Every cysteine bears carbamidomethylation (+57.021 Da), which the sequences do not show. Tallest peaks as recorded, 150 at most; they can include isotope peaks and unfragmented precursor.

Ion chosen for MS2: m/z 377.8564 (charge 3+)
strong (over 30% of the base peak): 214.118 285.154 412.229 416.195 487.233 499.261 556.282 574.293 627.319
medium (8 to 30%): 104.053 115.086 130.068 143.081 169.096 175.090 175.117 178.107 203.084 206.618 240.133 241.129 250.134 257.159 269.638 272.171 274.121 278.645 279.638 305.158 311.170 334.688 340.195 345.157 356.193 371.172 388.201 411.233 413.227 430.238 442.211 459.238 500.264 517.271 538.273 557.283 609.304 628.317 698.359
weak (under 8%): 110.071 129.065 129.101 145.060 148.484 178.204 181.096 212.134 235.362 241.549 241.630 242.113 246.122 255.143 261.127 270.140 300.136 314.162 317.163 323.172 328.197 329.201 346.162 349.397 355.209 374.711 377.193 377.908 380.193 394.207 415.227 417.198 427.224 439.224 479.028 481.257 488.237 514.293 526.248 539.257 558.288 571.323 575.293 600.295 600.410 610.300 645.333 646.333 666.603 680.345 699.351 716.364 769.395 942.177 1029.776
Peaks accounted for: 175.12 [y1 +R], 272.17 [y2 +P], 430.24 [y4 +GT], 517.27 [y5 +S], 574.29 [y6 +G], 645.33 [y7 +A], 323.17 [y7^2+], 716.36 [y8 +A], 394.21 [y9^2+ +A], 203.08 [b2 +MA], 274.12 [b3 +A], 345.16 [b4 +A], 416.20 [b5 +A], 487.23 [b6 +A], 255.14 [y2-NH3], 355.21 [y3-H2O], 356.19 [y3-NH3], 178.11 [y3-H2O^2+], 412.23 [y4-H2O], 206.62 [y4-H2O^2+], 499.26 [y5-H2O], 250.13 [y5-H2O^2+], 556.28 [y6-H2O], 278.65 [y6-H2O^2+], 627.32 [y7-H2O], 314.16 [y7-H2O^2+], 698.36 [y8-H2O], 699.35 [y8-NH3], 769.40 [y9-H2O], 175.09 [a2], 246.12 [a3], 317.16 [a4], 388.20 [a5], 459.24 [a6], 115.09 [AA-CO internal], 129.07 [AG internal], 143.08 [AA internal], 145.06 [GS internal], 214.12 [AAA internal], 285.15 [AAAA internal], 104.05 [Imm-M], 346.16 [b4 isotope], 417.20 [b5 isotope], 488.24 [b6 isotope], 500.26 [y5-H2O isotope], 557.28 [y6-H2O isotope], 558.29 [y6-H2O 2nd isotope], 575.29 [y6 isotope], 628.32 [y7-H2O isotope], 646.33 [y7 isotope]
Sequence: MAAAAAAGSGTPR
Reliability: confident
Monoisotopic mass: 1130.5502 Da
Share of listed intensity explained: 71%
Backbone bonds with an ion: 10 of 12
Residues whose order the peaks leave open: M1-A2, G10-T11

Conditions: The sample: run type: standard. Fragment ions were generated by HCD. The sample consists of synthetic peptides.